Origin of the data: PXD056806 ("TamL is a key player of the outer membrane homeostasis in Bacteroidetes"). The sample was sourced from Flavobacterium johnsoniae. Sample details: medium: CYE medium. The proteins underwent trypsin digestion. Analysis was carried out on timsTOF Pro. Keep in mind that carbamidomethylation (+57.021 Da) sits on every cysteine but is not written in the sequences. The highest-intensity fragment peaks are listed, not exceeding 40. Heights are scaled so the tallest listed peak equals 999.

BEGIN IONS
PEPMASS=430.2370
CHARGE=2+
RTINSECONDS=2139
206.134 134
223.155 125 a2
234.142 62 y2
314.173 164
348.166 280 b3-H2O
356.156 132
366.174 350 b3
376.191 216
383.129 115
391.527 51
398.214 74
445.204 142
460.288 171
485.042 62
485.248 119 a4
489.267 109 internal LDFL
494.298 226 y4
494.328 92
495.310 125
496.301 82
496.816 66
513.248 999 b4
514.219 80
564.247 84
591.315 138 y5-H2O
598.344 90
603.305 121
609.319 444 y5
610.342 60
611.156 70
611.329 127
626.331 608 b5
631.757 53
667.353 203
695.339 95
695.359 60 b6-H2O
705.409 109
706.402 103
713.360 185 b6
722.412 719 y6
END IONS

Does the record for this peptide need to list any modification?
No, none to report.

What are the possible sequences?
HLDFLSK
Match confidence: secure, 99%

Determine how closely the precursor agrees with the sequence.
Theory gives m/z 430.2373; the error is then -0.6 ppm.

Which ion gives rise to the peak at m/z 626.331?
m/z: 626.331 | Ion: b5 | Description: the first 5 residues (HLDFL), charge 1+

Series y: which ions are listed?
y2, y4, y5 and y6.

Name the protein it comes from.
Outer membrane lipoprotein carrier protein (SAMN05444388_101862, A0A1M5HHD4), residues 54 to 60 (shared; other genes: 1).